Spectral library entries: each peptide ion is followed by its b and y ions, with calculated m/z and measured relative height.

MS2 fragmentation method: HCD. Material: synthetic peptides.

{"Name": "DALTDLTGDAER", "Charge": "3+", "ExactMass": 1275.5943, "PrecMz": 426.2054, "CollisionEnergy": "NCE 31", "mzs": [175.119, 187.071, 188.103, 300.155, 304.162, 375.199, 490.226, 547.247, 648.295, 761.379, 876.406, 977.453], "intensities": [595, 999, 32, 77, 203, 903, 493, 420, 204, 105, 107, 26], "label": ["y1", "b2", "y3²⁺", "b3", "y2", "y3", "y4", "y5", "y6", "y7", "y8", "y9"]}

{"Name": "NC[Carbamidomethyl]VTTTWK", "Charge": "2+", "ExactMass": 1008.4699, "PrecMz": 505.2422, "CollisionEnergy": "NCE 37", "mzs": [147.113, 275.081, 333.192, 368.205, 374.149, 434.240, 448.221, 475.197, 535.287, 636.335, 735.404, 895.434], "intensities": [310, 465, 718, 7, 95, 430, 5, 5, 377, 999, 455, 56], "label": ["y1", "b2", "y2", "y6²⁺", "b3", "y3", "y7²⁺", "b4", "y4", "y5", "y6", "y7"]}

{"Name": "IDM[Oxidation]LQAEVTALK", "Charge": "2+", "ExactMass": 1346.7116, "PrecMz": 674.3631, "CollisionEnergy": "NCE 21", "mzs": [147.113, 229.118, 260.197, 331.234, 376.154, 430.248, 432.282, 486.790, 489.238, 531.350, 560.308, 617.296, 617.821, 660.393, 688.333, 731.430, 817.376, 859.488, 916.444, 972.572, 1017.492, 1088.529, 1119.608, 1201.613, 1234.635], "intensities": [214, 120, 138, 174, 752, 5, 324, 6, 370, 173, 999, 422, 522, 363, 184, 968, 101, 830, 133, 542, 58, 74, 124, 110, 112], "label": ["y1", "b2", "y2", "y3", "b3", "y8²⁺", "y4", "y9²⁺", "b4", "y5", "y10²⁺", "b5", "y11²⁺", "y6", "b6", "y7", "b7", "y8", "b8", "y9", "b9", "b10", "y10", "b11", "y11"]}

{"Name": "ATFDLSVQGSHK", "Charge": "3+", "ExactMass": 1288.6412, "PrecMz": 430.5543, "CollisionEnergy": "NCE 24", "mzs": [147.113, 173.092, 278.646, 284.172, 328.180, 371.204, 371.696, 428.225, 428.238, 435.187, 485.751, 556.284, 559.285, 609.809, 635.304, 655.352, 742.384, 855.468, 970.495], "intensities": [39, 227, 15, 16, 21, 17, 45, 308, 308, 6, 288, 165, 999, 229, 10, 100, 243, 110, 77], "label": ["y1", "b2", "y5²⁺", "y2", "y6²⁺", "y3", "y7²⁺", "y4", "y8²⁺", "b4", "y9²⁺", "y5", "y10²⁺", "y11²⁺", "b6", "y6", "y7", "y8", "y9"]}

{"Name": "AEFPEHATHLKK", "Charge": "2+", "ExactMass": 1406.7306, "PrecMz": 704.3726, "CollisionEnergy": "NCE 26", "mzs": [147.113, 201.087, 275.208, 348.155, 388.292, 417.751, 482.272, 510.730, 525.351, 530.799, 567.272, 604.333, 626.398, 631.320, 668.854, 697.436, 711.310, 782.347, 834.494, 883.394, 963.537, 1020.453, 1060.590, 1133.537, 1207.658, 1261.632], "intensities": [80, 251, 137, 85, 78, 28, 16, 49, 62, 999, 72, 984, 63, 519, 63, 77, 31, 53, 139, 54, 62, 101, 440, 168, 22, 61], "label": ["y1", "b2", "y2", "b3", "y3", "y7²⁺", "y8²⁺", "b9²⁺", "y4", "y9²⁺", "b10²⁺", "y10²⁺", "y5", "b11²⁺", "y11²⁺", "y6", "b6", "b7", "y7", "b8", "y8", "b9", "y9", "b10", "y10", "b11"]}

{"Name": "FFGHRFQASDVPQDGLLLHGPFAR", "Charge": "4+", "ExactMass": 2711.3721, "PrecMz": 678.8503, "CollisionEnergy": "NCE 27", "mzs": [175.119, 295.144, 342.682, 399.224, 399.224, 460.730, 474.261, 490.277, 496.248, 539.765, 540.819, 547.299, 597.278, 601.625, 645.326, 646.812, 662.362, 684.358, 710.888, 742.059, 760.423, 797.442, 806.752, 816.881, 845.392, 861.452, 896.971, 901.934, 1078.522, 1193.549, 1195.658, 1292.617], "intensities": [344, 139, 284, 133, 133, 152, 359, 191, 91, 144, 197, 459, 569, 88, 133, 410, 245, 520, 999, 100, 140, 400, 327, 178, 129, 283, 301, 100, 149, 106, 109, 136], "label": ["y1", "b2", "y6²⁺", "y11³⁺", "y7²⁺", "b7²⁺", "y13³⁺", "y4", "b8²⁺", "b9²⁺", "y10²⁺", "y5", "b10²⁺", "b16³⁺", "b5", "b11²⁺", "y12²⁺", "y6", "y13²⁺", "y20³⁺", "y14²⁺", "y7", "y22³⁺", "b14²⁺", "b15²⁺", "y16²⁺", "y17²⁺", "b16²⁺", "b9", "b10", "y11", "b11"]}

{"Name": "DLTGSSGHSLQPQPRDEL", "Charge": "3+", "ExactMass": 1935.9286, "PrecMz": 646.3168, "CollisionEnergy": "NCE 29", "mzs": [132.102, 229.118, 315.166, 330.166, 387.187, 427.722, 532.273, 542.257, 629.325, 660.339, 688.849, 732.365, 755.332, 757.384, 775.882, 804.392, 842.364, 854.437, 854.916, 955.448, 982.495, 1083.506, 1095.579, 1182.611], "intensities": [99, 499, 18, 118, 12, 257, 33, 20, 623, 67, 43, 90, 35, 46, 104, 449, 21, 999, 763, 54, 105, 73, 60, 100], "label": ["y1", "b2", "y5²⁺", "b3", "b4", "y7²⁺", "y4", "b11²⁺", "y5", "y11²⁺", "y12²⁺", "y13²⁺", "b8", "y6", "y14²⁺", "y15²⁺", "b9", "y7", "y16²⁺", "b10", "y8", "b11", "y9", "y10"]}

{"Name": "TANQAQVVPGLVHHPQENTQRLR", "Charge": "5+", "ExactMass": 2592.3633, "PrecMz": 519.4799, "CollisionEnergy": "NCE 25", "mzs": [173.092, 175.119, 287.135, 288.203, 381.207, 394.230, 415.194, 426.894, 458.752, 472.580, 486.231, 505.603, 543.297, 562.305, 571.307, 594.655, 614.289, 627.678, 639.837, 660.701, 703.387, 708.366, 713.358, 727.066, 757.900, 812.426, 814.442, 842.953, 891.480, 941.014, 990.548], "intensities": [10, 2, 1, 2, 4, 4, 13, 2, 1, 5, 14, 5, 9, 23, 30, 999, 70, 41, 29, 7, 3, 39, 121, 2, 10, 6, 3, 4, 11, 2, 1], "label": ["b2", "y1", "b3", "y2", "y9³⁺", "y6²⁺", "b4", "y10³⁺", "y7²⁺", "y11³⁺", "b5", "y12³⁺", "y13³⁺", "y14³⁺", "y9²⁺", "y15³⁺", "b6", "y16³⁺", "y10²⁺", "y17³⁺", "y18³⁺", "y11²⁺", "b7", "y19³⁺", "y12²⁺", "b8", "y13²⁺", "y14²⁺", "y15²⁺", "y16²⁺", "y17²⁺"]}

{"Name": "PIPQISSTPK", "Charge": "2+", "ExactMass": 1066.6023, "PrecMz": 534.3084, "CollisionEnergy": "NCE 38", "mzs": [147.113, 211.144, 244.166, 308.197, 345.213, 380.714, 429.240, 432.245, 436.255, 485.782, 519.277, 632.361, 760.420, 857.473, 970.557], "intensities": [140, 416, 656, 7, 113, 14, 948, 86, 14, 7, 369, 569, 290, 999, 19], "label": ["y1", "b2", "y2", "b3", "y3", "y7²⁺", "y8²⁺", "y4", "b4", "y9²⁺", "y5", "y6", "y7", "y8", "y9"]}

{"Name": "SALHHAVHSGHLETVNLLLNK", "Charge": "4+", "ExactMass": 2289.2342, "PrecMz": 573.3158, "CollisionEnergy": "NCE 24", "mzs": [131.081, 147.113, 159.076, 244.166, 261.156, 272.160, 300.708, 309.161, 357.729, 358.696, 374.240, 378.857, 407.263, 409.219, 416.551, 427.225, 457.787, 459.565, 487.324, 493.248, 525.626, 526.271, 546.278, 564.285, 567.781, 600.408, 601.980, 617.315, 624.323, 628.015, 673.701, 688.845, 711.396, 714.451, 719.407, 739.368, 787.936, 788.903, 813.519, 845.924, 902.466, 914.567, 959.008, 997.496, 1043.609], "intensities": [54, 79, 64, 23, 999, 17, 10, 14, 46, 23, 135, 23, 14, 20, 16, 20, 11, 343, 193, 282, 34, 57, 38, 630, 187, 110, 64, 24, 44, 43, 76, 118, 110, 316, 27, 135, 29, 61, 36, 177, 98, 93, 18, 35, 17], "label": ["y2²⁺", "y1", "b2", "y4²⁺", "y2", "b3", "y5²⁺", "b6²⁺", "y6²⁺", "b7²⁺", "y3", "b11³⁺", "y7²⁺", "b4", "b12³⁺", "b8²⁺", "y8²⁺", "b13³⁺", "y4", "b14³⁺", "y14³⁺", "b15³⁺", "b5", "b16³⁺", "b11²⁺", "y5", "b17³⁺", "b6", "b12²⁺", "y17³⁺", "y18³⁺", "b13²⁺", "y19³⁺", "y6", "y13²⁺", "b14²⁺", "y14²⁺", "b15²⁺", "y7", "b16²⁺", "b17²⁺", "y8", "b18²⁺", "b10", "y9"]}

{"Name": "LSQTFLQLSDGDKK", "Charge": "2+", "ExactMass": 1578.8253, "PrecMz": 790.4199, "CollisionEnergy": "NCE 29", "mzs": [147.113, 201.123, 275.208, 329.182, 430.230, 447.256, 562.283, 575.809, 577.298, 626.333, 649.315, 690.362, 690.382, 733.878, 762.399, 818.441, 890.458, 931.525, 1003.542, 1133.584, 1150.610, 1251.658, 1379.717], "intensities": [261, 140, 363, 140, 234, 458, 244, 56, 222, 228, 718, 376, 376, 511, 716, 75, 660, 65, 999, 86, 765, 696, 50], "label": ["y1", "b2", "y2", "b3", "b4", "y4", "y5", "y10²⁺", "b5", "y11²⁺", "y6", "y12²⁺", "b6", "y13²⁺", "y7", "b7", "y8", "b8", "y9", "b10", "y10", "y11", "y12"]}

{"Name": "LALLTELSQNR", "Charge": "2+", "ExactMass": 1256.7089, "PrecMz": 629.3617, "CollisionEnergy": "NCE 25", "mzs": [175.119, 185.128, 289.162, 298.213, 411.297, 504.252, 512.344, 537.301, 572.820, 617.337, 746.379, 847.427, 960.511, 1073.595, 1144.632], "intensities": [83, 232, 31, 601, 162, 115, 35, 109, 86, 140, 223, 999, 183, 77, 62], "label": ["y1", "b2", "y2", "b3", "b4", "y4", "b5", "y9²⁺", "y10²⁺", "y5", "y6", "y7", "y8", "y9", "y10"]}

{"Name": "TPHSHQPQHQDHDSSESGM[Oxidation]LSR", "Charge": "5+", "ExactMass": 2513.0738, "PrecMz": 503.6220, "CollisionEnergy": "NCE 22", "mzs": [175.119, 188.121, 199.108, 261.639, 262.151, 290.150, 333.666, 344.662, 375.235, 522.270, 544.901, 573.912, 579.292, 609.596, 611.262, 616.926, 645.937, 664.944, 713.956], "intensities": [41, 45, 54, 273, 442, 181, 151, 84, 999, 178, 67, 92, 155, 41, 119, 334, 241, 776, 252], "label": ["y1", "y3²⁺", "b2", "y4²⁺", "y2", "y5²⁺", "y6²⁺", "b6²⁺", "y3", "y4", "b14³⁺", "b15³⁺", "y5", "y16³⁺", "y11²⁺", "b16³⁺", "b17³⁺", "b18³⁺", "b19³⁺"]}

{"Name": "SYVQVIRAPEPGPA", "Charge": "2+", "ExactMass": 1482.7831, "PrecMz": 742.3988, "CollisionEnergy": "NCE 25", "mzs": [187.108, 244.129, 251.103, 341.182, 350.171, 459.264, 470.225, 478.230, 567.277, 567.817, 577.298, 617.351, 638.314, 649.349, 690.382, 697.875, 794.416, 846.483, 907.500, 917.520, 1006.568, 1014.573, 1134.627, 1143.616, 1233.695, 1297.690], "intensities": [401, 76, 299, 999, 145, 10, 10, 130, 135, 47, 146, 68, 122, 16, 42, 37, 257, 134, 420, 215, 258, 18, 210, 682, 40, 118], "label": ["y2", "y3", "b2", "y4", "b3", "b8²⁺", "y5", "b4", "y6", "y11²⁺", "b5", "y12²⁺", "y7", "b12²⁺", "b6", "b13²⁺", "y8", "b7", "y9", "b8", "y10", "b9", "y11", "b10", "y12", "b12"]}